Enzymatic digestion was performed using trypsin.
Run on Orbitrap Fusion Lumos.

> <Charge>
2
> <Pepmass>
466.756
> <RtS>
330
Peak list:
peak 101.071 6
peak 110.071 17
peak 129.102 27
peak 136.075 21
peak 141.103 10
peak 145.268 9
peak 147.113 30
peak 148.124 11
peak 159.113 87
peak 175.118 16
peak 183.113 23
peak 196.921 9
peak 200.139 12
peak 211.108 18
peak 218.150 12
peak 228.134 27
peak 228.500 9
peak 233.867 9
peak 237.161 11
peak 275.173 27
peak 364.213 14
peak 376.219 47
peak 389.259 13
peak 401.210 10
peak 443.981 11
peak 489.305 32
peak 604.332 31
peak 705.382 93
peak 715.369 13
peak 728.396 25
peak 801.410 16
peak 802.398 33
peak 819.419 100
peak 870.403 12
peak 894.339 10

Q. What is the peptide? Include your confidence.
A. INTDITGAK
Certainty: 0.99

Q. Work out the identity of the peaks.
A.
147.113: y1
218.150: y2
275.173: y3
376.219: y4
489.305: y5
604.332: y6
705.382: y7
819.419: y8
228.134: b2
715.369: b7
129.102: y1-18
801.410: y8-18
802.398: y8-17
401.210: y8-18^2
211.108: b2-17
200.139: a2

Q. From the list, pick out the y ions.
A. y1, y2, y3, y4, y5, y6, y7 and y8.